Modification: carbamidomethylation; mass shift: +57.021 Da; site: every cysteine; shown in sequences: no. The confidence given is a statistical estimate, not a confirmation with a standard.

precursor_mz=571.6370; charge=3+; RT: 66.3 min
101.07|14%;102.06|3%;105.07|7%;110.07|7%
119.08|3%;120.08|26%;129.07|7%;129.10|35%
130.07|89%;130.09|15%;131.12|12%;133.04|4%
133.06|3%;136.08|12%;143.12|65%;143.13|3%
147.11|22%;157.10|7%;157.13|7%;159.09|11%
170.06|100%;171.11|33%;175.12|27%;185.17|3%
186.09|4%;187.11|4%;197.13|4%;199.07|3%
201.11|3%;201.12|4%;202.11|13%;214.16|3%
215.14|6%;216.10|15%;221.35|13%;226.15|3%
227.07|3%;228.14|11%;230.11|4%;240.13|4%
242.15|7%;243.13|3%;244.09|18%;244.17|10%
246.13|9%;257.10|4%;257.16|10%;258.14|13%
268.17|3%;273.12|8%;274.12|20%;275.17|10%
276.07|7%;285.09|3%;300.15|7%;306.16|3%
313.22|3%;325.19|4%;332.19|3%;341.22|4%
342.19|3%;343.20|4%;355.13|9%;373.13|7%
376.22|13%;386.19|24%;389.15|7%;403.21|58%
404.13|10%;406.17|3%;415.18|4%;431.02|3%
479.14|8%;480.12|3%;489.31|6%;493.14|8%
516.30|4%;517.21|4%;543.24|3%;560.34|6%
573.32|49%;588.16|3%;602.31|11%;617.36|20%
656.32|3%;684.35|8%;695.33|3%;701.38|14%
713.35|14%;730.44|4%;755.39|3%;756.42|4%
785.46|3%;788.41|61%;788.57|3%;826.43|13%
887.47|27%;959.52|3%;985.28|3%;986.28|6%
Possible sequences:
- AVGLEDQIVSQGIPMR: firm, 99%
Formula: C73H125N21O24S
Theoretical neutral mass: 1711.8927 Da
Share of listed intensity explained: 41%
Fragment annotation:
* 101.07 = imm(Q)
* 102.06 = imm(E)
* 143.12 = a2
* 171.11 = b2
* 175.12 = y1
* 202.11 = y3(2+)
* 228.14 = b3
* 268.17 = int. GIP
* 273.12 = int. SQG
* 300.15 = int. GLE
* 306.16 = y2
* 313.22 = a4
* 341.22 = b4
* 355.13 = int. EDQ-18
* 373.13 = int. EDQ
* 386.19 = y3-17
* 403.21 = y3
* 415.18 = int. GLED
* 516.30 = y4
* 573.32 = y5
* 684.35 = y6-17
* 695.33 = b7-18
* 701.38 = y6
* 713.35 = b7
* 788.41 = y7
* 826.43 = b8
* 887.47 = y8

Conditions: The sample material stems from Homo sapiens. Proteolysis was carried out with trypsin. The data were collected using HCD fragmentation.